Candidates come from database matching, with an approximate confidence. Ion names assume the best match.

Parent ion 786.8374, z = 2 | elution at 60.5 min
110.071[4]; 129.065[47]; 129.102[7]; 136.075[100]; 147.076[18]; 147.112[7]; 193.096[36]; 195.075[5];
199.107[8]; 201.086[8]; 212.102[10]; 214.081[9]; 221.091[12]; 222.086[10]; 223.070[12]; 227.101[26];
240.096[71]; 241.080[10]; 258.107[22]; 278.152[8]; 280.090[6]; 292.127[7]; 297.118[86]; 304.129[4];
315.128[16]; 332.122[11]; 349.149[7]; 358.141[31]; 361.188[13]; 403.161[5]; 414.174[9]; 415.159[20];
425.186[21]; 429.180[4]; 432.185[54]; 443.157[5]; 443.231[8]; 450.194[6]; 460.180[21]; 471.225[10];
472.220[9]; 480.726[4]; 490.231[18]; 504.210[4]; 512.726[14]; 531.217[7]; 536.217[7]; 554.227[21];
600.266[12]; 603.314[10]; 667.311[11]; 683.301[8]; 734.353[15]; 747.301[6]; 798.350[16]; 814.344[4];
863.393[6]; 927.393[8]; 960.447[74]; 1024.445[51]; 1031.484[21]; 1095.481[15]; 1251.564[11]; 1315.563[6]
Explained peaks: Y immonium at 136.075; b3-H2O+ at 297.118; y8-CH4SO+ at 960.447; b2-H2O+ at 240.096; y8+ at 1024.445; int(GY-CO) at 193.096; int(PEM) at 358.141; int(PE) at 227.101; b2+ at 258.107; y9-CH4SO+ at 1031.484; y3+ at 425.186; b4-H2O+ at 460.180; y4+ at 554.227; y4-CH4SO+ at 490.231; y6+ at 798.350; b3+ at 315.128; y9+ at 1095.481; y6-CH4SO+ at 734.353; y8++ at 512.726; y3-CH4SO+ at 361.188; int(GY) at 221.091; int(PEMIE) at 600.266; y5+ at 667.311; y11-CH4SO+ at 1251.564; b2-NH3+ at 241.080; y5-CH4SO+ at 603.314; int(PEMI) at 471.225; int(PE-CO) at 199.107; y2+ at 278.152; y7+ at 927.393; int(QGY) at 349.149; y1-H2O+ at 129.102; b5-H2O+ at 531.217; y4-H2O+ at 536.217; int(GYA) at 292.127; y1+ at 147.112; y7-CH4SO+ at 863.393; y11+ at 1315.563; int(PEMIEM[+15.9949]) at 747.301; y8-CH4SO++ at 480.726; int(APEM) at 429.180; y8-NH3++ at 504.210
Candidate peptides:
- EQGYAPEMIEM[+15.9949]MK (good)
- EQGYAPEMIEMM[+15.9949]K (speculative)
Positional isomers that this scan does not fully resolve.
Modified residues: oxidation on M11
Elemental formula: C66H105N15O23S3
Mass error: -4.3 ppm
Bonds covered: 11 of 12
Precursor neutral mass: 1571.660 Da

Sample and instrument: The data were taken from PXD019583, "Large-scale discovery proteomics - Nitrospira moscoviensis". Biological source: Nitrospira moscoviensis. Cleaved with trypsin. MS/MS acquired on Q Exactive.